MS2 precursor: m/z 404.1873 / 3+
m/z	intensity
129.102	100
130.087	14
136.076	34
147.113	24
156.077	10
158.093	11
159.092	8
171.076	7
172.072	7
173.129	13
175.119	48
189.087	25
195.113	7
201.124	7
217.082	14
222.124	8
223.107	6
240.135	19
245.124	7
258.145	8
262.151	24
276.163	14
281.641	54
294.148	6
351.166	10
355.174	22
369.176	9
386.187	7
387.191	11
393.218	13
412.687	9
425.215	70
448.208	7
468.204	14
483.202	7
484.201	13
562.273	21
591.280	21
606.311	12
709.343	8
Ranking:
1. EKEDFHYSR - secure
Elemental formula: C53H75N15O18; Theoretical neutral mass: 1209.5415 Da; Precursor error: -1.1 ppm; Intensity explained: 52%; Cleavages seen: 7 of 8; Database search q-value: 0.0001; From protein: Uncharacterized protein (A0A8R2M5H8); Observed mass: 1209.540 Da
Marked peaks:
425.215  y3
281.641  y4(2+)
175.119  y1
136.076  Imm-Y
262.151  y2
355.174  y5(2+)
562.273  y4
240.135  b2-H2O
468.204  y7-H2O(2+)
484.201  b4-H2O
158.093  y1-NH3
387.191  b3
369.176  b3-H2O
412.687  y6(2+)
258.145  b2
709.343  y5
245.124  y2-NH3

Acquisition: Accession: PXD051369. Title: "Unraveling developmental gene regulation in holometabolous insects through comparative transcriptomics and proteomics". Biological source: Bombyx mori. The peptides come from proteins digested with trypsin. The measurements used Orbitrap Exploris 480 as the mass spectrometer and HCD for fragmentation.